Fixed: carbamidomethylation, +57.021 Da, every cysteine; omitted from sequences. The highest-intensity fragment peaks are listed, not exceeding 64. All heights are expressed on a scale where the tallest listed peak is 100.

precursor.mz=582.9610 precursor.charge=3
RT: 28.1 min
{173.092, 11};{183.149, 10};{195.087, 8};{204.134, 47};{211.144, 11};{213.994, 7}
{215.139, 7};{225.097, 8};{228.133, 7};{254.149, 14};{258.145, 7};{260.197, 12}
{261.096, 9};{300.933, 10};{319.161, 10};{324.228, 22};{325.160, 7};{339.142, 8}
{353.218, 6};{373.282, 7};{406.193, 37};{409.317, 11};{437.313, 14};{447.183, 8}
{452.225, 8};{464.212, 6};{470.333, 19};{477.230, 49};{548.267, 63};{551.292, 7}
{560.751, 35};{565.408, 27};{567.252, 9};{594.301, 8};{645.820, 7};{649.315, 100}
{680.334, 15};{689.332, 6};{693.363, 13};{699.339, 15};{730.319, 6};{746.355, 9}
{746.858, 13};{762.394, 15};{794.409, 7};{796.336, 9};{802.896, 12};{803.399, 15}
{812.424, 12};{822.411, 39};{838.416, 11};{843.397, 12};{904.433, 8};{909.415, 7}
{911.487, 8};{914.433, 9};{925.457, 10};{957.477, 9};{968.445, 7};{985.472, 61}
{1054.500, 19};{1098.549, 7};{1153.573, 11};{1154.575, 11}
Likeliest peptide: AAINSHVEYITAASDGK
Confidence: 99%
Alternative assignments: n/a
Modifications: none
Molecular formula: C75H119N21O27
Matched intensity: 67%
Bonds covered: 15 of 16
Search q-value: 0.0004
Observed mass: 1745.861 Da
Residues the ladder does not order: G16-K17
Annotated peaks: 204.134 y2 | 319.161 y3 | 406.193 y4 | 477.230 y5 | 548.267 y6 | 649.315 y7 | 325.160 y7++ | 762.394 y8 | 925.457 y9 | 1054.500 y10 | 1153.573 y11 | 645.820 y12++ | 689.332 y13++ | 746.355 y14++ | 802.896 y15++ | 838.416 y16++ | 594.301 b6 | 693.363 b7 | 822.411 b8 | 985.472 b9 | 1098.549 b10 | 195.087 y4-NH3++ | 680.334 y13-H2O++ | 968.445 b9-NH3 | 794.409 a8 | 957.477 a9 | 173.092 internal TA | 215.139 internal IT | 225.097 internal SH | 228.133 internal IN | 339.142 internal NSH | 452.225 internal INSH | 746.858 y14++ iso1 | 803.399 y15++ iso1 | 1154.575 y11 iso1

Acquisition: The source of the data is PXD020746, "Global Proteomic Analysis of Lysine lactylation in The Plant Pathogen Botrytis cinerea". The digesting enzyme was trypsin. Acquired on Q Exactive HF with HCD.